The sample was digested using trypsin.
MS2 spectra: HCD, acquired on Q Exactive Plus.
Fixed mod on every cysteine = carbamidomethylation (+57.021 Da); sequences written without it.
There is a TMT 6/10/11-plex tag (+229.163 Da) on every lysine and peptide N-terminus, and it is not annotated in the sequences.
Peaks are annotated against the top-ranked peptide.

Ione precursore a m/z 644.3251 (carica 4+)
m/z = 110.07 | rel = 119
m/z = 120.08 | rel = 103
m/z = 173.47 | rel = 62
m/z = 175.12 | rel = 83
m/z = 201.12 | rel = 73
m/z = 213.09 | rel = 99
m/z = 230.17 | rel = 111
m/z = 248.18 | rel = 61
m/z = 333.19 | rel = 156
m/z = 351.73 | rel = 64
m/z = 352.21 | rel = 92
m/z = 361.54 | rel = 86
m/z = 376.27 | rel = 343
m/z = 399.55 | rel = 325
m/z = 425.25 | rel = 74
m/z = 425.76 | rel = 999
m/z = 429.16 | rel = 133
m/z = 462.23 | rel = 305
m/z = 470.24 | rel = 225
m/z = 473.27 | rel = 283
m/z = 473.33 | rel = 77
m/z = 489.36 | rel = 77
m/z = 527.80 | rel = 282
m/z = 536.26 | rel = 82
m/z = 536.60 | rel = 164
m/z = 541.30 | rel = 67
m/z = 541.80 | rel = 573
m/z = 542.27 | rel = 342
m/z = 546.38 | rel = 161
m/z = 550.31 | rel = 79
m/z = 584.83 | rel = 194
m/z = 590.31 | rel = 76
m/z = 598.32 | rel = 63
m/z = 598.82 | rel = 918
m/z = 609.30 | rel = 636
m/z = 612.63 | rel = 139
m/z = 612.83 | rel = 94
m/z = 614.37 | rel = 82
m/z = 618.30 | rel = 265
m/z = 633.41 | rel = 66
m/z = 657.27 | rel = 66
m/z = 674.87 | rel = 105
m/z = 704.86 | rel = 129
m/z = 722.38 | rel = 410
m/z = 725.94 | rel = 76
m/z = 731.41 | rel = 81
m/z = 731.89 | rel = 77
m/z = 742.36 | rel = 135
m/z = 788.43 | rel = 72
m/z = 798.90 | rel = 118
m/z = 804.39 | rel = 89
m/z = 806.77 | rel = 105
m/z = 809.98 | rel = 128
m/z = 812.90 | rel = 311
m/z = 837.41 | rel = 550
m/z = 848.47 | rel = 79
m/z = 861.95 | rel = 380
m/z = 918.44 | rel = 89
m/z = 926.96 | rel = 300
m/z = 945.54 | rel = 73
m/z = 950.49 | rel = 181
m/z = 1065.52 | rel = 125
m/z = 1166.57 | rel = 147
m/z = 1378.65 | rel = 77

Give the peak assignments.
| m/z | ion |
|---|---|
| 175.12 | y1 |
| 333.19 | y3 |
| 462.23 | y4 |
| 609.30 | y5 |
| 722.38 | y6 |
| 837.41 | y7 |
| 950.49 | y8 |
| 1065.52 | y9 |
| 1166.57 | y10 |
| 1378.65 | y12 |
| 351.73 | b2^2 |
| 945.54 | b4 |
| 473.27 | b4^2 |
| 541.80 | b5^2 |
| 361.54 | b5^3 |
| 598.82 | b6^2 |
| 399.55 | b6^3 |
| 704.86 | b8^2 |
| 470.24 | b8^3 |
| 812.90 | b10^2 |
| 542.27 | b10^3 |
| 926.96 | b12^2 |
| 618.30 | b12^3 |
| 590.31 | b6-NH3^2 |
| 804.39 | b10-NH3^2 |
| 918.44 | b12-NH3^2 |
| 213.09 | int PD |
| 429.16 | int PDTD |
| 657.27 | int PDTDLD |
| 110.07 | H immonium |
| 120.08 | F immonium |
| 230.17 | intact tag |

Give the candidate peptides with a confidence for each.
KDENHNPDTDLDLFESAR
Conf.: 0.99

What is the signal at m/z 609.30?
Assignment for m/z 609.30: y5, i.e. the last 5 residues (FESAR), charge 1+.

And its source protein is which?
Uncharacterized protein (CTHT_0070440, G0SHL3, Chaetomium thermophilum), residues 342 to 359.

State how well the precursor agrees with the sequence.
-2.0 ppm, based on a calculated m/z of 644.3264.

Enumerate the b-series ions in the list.
b2, b4, b5, b6, b8, b10 and b12.